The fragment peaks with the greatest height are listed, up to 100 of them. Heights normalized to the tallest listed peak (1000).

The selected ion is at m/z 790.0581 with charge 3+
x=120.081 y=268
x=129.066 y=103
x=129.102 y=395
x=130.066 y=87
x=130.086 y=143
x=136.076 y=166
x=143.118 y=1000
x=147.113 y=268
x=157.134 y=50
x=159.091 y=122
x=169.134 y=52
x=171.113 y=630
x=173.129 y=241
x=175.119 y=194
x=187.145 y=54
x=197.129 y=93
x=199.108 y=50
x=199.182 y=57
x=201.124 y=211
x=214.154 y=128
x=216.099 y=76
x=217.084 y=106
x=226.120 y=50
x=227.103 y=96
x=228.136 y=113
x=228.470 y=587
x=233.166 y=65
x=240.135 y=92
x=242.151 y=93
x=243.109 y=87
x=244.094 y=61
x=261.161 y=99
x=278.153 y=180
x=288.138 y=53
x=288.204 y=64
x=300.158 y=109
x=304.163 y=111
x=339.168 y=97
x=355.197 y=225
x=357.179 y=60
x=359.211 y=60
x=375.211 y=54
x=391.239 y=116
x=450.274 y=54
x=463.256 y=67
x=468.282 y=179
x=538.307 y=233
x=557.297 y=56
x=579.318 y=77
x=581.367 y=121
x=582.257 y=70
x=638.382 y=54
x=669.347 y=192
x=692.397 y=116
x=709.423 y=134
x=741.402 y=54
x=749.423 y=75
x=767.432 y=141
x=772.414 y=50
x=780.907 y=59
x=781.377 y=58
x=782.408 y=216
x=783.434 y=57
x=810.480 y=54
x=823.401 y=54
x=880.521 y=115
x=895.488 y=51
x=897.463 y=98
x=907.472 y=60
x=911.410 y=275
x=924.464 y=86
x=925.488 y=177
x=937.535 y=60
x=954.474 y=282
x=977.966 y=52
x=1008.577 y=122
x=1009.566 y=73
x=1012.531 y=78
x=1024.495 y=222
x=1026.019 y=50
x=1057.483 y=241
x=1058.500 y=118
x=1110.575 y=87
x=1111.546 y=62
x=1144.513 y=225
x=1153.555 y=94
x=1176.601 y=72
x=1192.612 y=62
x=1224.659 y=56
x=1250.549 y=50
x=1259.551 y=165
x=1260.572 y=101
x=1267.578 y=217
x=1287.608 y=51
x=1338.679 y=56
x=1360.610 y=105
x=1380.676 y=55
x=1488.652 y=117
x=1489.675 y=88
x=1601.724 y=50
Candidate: GLEPEKIIGATDSCGDLMFLMK (99%)
Mods: none
Elemental formula: C103H170N24O33S3
Theoretical neutral mass: 2367.1524 Da
Precursor error: +0.0 ppm
Matched intensity: 52%
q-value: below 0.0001
Taxon: Homo sapiens
Measured neutral mass: 2367.152 Da
Fragment annotation: 120.081 [imm(F)], 129.066 [internal-GA], 129.102 [y1-H2O], 130.086 [y1-NH3], 143.118 [a2], 147.113 [y1], 171.113 [b2], 199.108 [internal-EP-CO], 217.084 [internal-TD], 227.103 [internal-EP], 233.166 [internal-FL-CO], 242.151 [internal-IGA], 261.161 [internal-FL], 278.153 [y2], 300.158 [b3], 355.197 [internal-PEK], 375.211 [b7-H2O^2], 391.239 [y3], 468.282 [internal-PEKI], 538.307 [y4], 581.367 [internal-PEKII], 669.347 [y5], 749.423 [b7-H2O], 767.432 [b7], 880.521 [b8], 897.463 [y7], 937.535 [b9], 954.474 [y8], 977.966 [y18-NH3^2], 1008.577 [b10], 1026.019 [y19-H2O^2], 1057.483 [y9], 1111.546 [b21^2], 1144.513 [y10], 1224.659 [b12], 1259.551 [y11], 1360.610 [y12], 1488.652 [y14], 1601.724 [y15]

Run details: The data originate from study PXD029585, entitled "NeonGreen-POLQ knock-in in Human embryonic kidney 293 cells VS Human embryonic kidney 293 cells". Sample organism: Homo sapiens. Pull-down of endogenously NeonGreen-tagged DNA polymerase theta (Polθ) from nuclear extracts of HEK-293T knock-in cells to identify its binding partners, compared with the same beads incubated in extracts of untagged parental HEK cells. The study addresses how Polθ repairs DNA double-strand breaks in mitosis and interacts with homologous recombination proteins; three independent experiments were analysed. Conditions of this sample: strain: HEK-293T; material: nuclear extract; extract: mNeonGreen-Trap immunoprecipitation. The proteins had been digested by trypsin. Data were collected with HCD fragmentation on Orbitrap Exploris 480.